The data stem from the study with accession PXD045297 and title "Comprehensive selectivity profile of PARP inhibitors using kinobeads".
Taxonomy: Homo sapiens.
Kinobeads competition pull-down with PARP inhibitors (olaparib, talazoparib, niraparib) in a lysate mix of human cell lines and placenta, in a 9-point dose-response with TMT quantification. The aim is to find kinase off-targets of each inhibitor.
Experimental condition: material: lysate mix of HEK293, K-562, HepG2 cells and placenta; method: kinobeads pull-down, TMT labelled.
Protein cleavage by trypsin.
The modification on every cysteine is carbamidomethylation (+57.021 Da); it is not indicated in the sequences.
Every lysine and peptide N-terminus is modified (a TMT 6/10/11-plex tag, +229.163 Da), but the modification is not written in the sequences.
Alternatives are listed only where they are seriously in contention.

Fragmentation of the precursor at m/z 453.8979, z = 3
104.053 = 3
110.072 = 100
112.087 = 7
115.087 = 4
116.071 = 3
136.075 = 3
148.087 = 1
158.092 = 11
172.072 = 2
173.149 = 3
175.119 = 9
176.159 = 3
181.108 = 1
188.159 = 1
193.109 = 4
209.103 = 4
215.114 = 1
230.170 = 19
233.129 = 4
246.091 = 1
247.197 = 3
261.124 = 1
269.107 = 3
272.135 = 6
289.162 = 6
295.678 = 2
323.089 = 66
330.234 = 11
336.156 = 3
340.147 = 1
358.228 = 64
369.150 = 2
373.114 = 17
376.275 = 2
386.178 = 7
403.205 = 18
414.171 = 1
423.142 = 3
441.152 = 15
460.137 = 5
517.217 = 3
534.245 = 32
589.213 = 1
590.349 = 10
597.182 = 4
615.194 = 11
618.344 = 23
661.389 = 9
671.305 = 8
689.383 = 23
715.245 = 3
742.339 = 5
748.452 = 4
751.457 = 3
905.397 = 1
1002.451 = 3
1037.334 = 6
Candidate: QPYAHMNGGR, probability 0.99
Elemental formula: C55[13C]4H91N18[15N]O16S
Intensity explained: 71%
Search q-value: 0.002
Protein match: Insulin-like growth factor 1 receptor (IGF1R, P08069)
Identified fragments:
- 104.053: immonium M
- 110.072: immonium H
- 112.087: immonium R-NH3
- 136.075: immonium Y
- 158.092: y1-NH3
- 172.072: int(NG)
- 175.119: y1
- 181.108: int(AH-CO)
- 209.103: int(AH)
- 215.114: y2-NH3
- 230.170: whole tag
- 233.129: int(PY-CO)
- 246.091: int(MN)
- 261.124: int(PY)
- 269.107: int(HM)
- 272.135: y3-NH3
- 289.162: y3
- 330.234: a1
- 336.156: y6++
- 340.147: int(AHM)
- 358.228: b1
- 386.178: y4-NH3
- 403.205: y4
- 517.217: y5-NH3
- 534.245: y5
- 590.349: a3
- 618.344: b3
- 661.389: a4
- 671.305: y6
- 689.383: b4
- 742.339: y7
- 905.397: y8
- 1002.451: y9